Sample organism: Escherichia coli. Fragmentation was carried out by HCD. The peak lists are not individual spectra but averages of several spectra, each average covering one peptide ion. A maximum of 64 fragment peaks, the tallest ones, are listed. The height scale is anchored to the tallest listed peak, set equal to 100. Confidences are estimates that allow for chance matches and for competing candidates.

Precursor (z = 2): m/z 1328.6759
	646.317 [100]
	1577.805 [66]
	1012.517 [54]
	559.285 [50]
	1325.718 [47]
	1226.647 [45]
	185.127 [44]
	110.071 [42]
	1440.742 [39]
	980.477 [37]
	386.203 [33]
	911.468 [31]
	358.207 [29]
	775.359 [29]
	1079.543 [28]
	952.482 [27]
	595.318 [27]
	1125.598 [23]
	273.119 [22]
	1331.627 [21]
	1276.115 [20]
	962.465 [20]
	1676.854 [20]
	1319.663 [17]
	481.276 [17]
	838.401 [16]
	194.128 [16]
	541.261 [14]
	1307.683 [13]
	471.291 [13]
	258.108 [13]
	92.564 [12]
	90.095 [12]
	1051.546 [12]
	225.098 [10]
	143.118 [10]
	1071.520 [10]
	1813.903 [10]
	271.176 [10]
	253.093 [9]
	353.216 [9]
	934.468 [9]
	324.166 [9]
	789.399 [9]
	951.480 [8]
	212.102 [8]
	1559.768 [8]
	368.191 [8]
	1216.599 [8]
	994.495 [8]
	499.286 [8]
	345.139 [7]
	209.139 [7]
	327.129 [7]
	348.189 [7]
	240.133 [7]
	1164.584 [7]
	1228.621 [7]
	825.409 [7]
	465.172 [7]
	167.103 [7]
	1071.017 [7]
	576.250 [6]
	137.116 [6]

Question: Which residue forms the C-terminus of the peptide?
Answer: R = arginine.

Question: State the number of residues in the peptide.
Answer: Length: 24 residues.

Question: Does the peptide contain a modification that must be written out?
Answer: Yes. What should be reported: a heavy SILAC label on K18 and a heavy SILAC label on R24.

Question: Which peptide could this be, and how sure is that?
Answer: ISGAGIQESHVHDVTITK[Label:13C(6)15N(2)]ESPNYR[Label:13C(6)15N(4)] (confident, 99%)

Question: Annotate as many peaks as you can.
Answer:
646.317,y5+
1577.805,y13+
1012.517,y8+
559.285,y4+
1325.718,y11+
1226.647,y10+
185.127,y1+
110.071,immonium H
1440.742,y12+
980.477,b10+
386.203,b5+
911.468,y7+
358.207,a5+
775.359,y6+
1079.543,b11+
952.482,a10+
1125.598,y9+
273.119,internal SGAG
1331.627,b13+
962.465,b10-H2O+
1676.854,y14+
1319.663,precursor-H2O++
481.276,b6-H2O+
471.291,a6+
258.108,internal QE
1051.546,a11+
225.098,internal SH
1071.520,y18-NH3++ isotope
253.093,internal HD
324.166,internal SHV
789.399,y13++
212.102,internal PN
368.191,b5-H2O+
1216.599,b12+
499.286,b6+
345.139,internal QES
327.129,internal QES-H2O
348.189,y2+
240.133,b3-H2O+
1164.584,y20++
1228.621,y22++
825.409,b9-H2O+
1071.017,y18-NH3++

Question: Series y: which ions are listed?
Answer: y1, y2, y4, y5, y6, y7, y8, y9, y10, y11, y12, y13, y14, y20 and y22.

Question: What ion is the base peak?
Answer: What appears at m/z 646.317 is y5+, namely the last 5 residues (SPNYR), charge 1+.